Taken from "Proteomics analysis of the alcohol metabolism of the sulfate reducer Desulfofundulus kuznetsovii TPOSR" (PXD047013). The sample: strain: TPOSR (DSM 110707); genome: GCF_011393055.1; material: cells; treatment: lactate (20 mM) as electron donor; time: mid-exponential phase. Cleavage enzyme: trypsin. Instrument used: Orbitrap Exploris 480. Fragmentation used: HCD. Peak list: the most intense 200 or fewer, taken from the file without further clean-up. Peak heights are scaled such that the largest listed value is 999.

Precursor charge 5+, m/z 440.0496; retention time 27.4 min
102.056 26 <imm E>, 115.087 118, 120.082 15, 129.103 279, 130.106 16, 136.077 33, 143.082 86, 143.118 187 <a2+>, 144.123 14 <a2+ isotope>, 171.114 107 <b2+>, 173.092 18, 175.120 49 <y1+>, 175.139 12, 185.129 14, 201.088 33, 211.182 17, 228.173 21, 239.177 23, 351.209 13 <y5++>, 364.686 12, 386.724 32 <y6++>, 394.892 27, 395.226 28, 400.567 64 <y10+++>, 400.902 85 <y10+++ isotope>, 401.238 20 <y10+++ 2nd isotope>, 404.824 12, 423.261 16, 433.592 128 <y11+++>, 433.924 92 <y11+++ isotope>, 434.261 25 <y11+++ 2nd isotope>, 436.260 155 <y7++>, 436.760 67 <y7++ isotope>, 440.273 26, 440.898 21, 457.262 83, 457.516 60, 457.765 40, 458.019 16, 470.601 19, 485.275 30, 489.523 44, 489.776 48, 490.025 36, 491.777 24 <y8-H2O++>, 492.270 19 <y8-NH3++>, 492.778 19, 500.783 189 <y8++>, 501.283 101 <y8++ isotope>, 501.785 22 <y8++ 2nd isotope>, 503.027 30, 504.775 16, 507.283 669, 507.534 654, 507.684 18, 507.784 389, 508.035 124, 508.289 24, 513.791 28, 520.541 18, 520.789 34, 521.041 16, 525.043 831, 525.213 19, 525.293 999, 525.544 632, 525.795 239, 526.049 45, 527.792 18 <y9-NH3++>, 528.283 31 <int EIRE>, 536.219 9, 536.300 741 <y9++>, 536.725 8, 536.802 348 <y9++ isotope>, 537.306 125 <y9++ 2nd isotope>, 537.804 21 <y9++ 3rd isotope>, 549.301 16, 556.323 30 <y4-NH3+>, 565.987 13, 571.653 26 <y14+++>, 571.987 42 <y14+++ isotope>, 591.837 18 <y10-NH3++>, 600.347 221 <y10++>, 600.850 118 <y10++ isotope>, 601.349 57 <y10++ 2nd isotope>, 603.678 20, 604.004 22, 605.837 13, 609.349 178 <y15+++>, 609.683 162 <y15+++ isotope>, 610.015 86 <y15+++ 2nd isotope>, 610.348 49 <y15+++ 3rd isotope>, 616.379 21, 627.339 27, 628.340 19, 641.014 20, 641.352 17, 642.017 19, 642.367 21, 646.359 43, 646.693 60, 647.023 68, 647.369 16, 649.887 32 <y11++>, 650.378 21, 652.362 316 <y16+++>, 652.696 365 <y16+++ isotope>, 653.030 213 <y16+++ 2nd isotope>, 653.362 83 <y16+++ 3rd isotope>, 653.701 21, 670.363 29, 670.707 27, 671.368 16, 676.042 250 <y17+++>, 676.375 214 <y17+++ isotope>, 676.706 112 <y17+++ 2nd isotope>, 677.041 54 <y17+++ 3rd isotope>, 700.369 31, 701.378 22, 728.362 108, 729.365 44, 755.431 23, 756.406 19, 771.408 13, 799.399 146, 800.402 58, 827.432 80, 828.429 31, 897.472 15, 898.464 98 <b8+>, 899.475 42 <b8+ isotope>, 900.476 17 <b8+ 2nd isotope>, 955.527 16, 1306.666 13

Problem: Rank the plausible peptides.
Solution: VAAEIREEVKAEVAQLRER 99%